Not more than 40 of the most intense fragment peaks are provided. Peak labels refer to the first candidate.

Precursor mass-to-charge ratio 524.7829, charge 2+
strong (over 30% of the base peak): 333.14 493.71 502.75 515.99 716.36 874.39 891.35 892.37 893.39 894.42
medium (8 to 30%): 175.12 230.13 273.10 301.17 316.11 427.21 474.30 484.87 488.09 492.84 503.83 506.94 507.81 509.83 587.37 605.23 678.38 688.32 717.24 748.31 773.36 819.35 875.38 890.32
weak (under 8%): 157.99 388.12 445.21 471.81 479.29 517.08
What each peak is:
* 157.99 = y1-NH3
* 175.12 = y1
* 273.10 = a1
* 301.17 = b1
* 316.11 = y3-NH3
* 333.14 = y3
* 388.12 = b2
* 445.21 = y4-NH3
* 515.99 = prec-H2O 2+
* 587.37 = b4
* 688.32 = a5
* 716.36 = b5
* 717.24 = b5 isotope
* 748.31 = y7
* 773.36 = b6
* 874.39 = b7
* 875.38 = b7 isotope
Candidate: [+229.1629]-ASQAEGTR - 99%
Precursor mass error: +0.1 ppm; Matched intensity: 54%; Backbone bonds with an ion: 6 of 7; Measured neutral mass: 1047.551 Da

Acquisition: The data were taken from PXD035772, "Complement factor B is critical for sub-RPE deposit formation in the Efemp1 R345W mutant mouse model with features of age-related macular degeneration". The sample was obtained from Mus musculus. Peptides were produced with trypsin as the protease. These are CID spectra acquired on Orbitrap Fusion Lumos. Fragment m/z values are accurate only to about 0.5.